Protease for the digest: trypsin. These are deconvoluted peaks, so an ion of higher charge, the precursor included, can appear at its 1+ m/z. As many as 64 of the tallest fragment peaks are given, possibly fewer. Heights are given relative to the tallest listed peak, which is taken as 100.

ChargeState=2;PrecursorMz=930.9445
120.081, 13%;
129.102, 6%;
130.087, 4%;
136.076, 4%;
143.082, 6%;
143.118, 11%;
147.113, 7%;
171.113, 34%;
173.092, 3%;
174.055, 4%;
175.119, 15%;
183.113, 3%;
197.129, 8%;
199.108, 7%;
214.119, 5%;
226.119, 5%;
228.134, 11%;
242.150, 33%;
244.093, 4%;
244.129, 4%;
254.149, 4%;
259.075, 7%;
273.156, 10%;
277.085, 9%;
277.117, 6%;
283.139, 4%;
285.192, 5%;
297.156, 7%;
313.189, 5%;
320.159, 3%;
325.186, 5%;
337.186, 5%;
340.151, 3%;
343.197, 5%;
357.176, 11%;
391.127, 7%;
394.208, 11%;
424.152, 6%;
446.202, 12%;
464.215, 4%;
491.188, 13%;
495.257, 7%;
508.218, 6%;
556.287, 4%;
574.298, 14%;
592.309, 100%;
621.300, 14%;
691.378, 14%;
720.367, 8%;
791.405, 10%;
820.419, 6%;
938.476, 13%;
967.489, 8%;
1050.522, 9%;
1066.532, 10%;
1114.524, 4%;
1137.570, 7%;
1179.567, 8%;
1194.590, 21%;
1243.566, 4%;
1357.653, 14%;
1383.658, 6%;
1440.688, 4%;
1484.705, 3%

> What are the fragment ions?
y1 (147.113), y2 (337.186), y3 (394.208), y4 (495.257), y5 (592.309), y6 (691.378), y7 (820.419), y8 (967.489), y9 (1114.524), y10 (1243.566), b2 (171.113), b3 (242.150), b4 (313.189), y1-H2O (129.102), y1-NH3 (130.087), y2-NH3 (320.159), y5-H2O (574.298), y9-CH4SO (1050.522), y10-CH4SO (1179.567), y12-CH4SO (1383.658), y13-CH4SO (1484.705), a2 (143.118), a4 (285.192), internal-AA (143.082), internal-AT (173.092), internal-VP (197.129), internal-PT (199.108), internal-AAA (214.119), internal-AAT-H2O (226.119), internal-AAT (244.129), internal-EM(+15.99)-H2O (259.075), internal-EM(+15.99) (277.085), internal-FE (277.117), internal-FEM(+15.99) (424.152), internal-PTGW(+3.99) (446.202), Imm-F (120.081)

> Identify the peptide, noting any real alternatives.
{"VAAATGFEM(+15.99)FEVPTGW(+3.99)K": "fairly confident"}

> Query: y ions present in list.
y1, y2, y3, y4, y5, y6, y7, y8, y9 and y10.

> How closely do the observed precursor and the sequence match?
Calc. m/z 930.9455, error -1.0 ppm.

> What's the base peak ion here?
What appears at m/z 592.309 is y5, namely the last 5 residues (PTGWK), charge 1+.

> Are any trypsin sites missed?
It has none.